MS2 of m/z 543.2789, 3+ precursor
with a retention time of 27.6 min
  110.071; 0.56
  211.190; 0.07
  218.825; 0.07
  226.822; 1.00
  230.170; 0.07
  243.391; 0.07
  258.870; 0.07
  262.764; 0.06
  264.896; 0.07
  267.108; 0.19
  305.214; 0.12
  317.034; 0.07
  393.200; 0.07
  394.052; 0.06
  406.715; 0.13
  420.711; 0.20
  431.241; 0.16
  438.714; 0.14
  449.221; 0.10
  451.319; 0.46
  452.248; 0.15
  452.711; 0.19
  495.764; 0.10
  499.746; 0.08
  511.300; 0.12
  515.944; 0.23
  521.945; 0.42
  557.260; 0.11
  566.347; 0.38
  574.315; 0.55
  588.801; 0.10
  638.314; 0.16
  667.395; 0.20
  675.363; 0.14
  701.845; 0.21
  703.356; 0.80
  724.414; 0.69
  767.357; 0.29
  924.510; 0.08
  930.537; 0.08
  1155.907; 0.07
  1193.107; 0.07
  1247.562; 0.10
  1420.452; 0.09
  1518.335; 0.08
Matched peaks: 703.356 (b4-CH4SO) | 724.414 (y4) | 110.071 (imm H) | 574.315 (b3-CH4SO) | 451.319 (y1) | 521.945 (p-CH4SO+++) | 566.347 (y2) | 767.357 (b4) | 667.395 (y3) | 452.711 (b5++) | 431.241 (y5++) | 638.314 (b3) | 452.248 (b1) | 305.214 (intact tag) | 495.764 (y6++)
What it could be: {"[TMTpro]-M[Oxidation]ADEHGTDK[TMTpro]": 0.99}
PTMs: a TMTpro tag on the N-terminus, oxidation on M1 and a TMTpro tag on K9; Calculated mass: 1626.8169 Da; Error: -1.2 ppm; Intensity explained: 57%; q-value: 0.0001; Precursor neutral mass: 1626.815 Da

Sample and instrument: Proteins were proteolysed with trypsin. Note that the instrument was Orbitrap Fusion Lumos.